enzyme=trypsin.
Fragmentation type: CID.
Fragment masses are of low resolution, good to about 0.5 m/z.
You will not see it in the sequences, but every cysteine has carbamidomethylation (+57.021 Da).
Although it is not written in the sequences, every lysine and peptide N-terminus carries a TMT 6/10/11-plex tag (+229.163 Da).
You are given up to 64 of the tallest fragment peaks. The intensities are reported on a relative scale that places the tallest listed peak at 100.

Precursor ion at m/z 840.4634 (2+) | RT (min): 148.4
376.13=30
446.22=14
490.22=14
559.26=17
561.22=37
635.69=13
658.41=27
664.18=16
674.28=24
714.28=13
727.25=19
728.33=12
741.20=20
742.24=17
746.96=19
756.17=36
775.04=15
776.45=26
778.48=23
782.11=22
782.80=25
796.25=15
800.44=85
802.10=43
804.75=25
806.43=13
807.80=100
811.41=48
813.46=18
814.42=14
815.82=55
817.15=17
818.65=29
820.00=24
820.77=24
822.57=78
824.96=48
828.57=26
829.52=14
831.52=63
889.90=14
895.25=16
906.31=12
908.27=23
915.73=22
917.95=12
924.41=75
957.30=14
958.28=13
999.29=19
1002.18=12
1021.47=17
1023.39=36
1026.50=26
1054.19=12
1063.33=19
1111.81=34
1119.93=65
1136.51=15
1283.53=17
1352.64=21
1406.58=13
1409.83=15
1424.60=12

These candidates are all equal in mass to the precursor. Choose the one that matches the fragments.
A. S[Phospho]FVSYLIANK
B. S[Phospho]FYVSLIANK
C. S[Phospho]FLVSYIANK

C: S[Phospho]FLVSYIANK. The matched b and y ions number 7 for A, 8 for B and 10 for C.

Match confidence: near certain
Annotation: 376.13 y1, 490.22 y2, 561.22 y3, 674.28 y4, 924.41 y6, 1023.39 y7, 1136.51 y8, 1283.53 y9, 756.17 b4, 446.22 b2-H3PO4, 559.26 b3-H3PO4, 658.41 b4-H3PO4, 1021.47 b7-H3PO4, 831.52 precursor-H2O++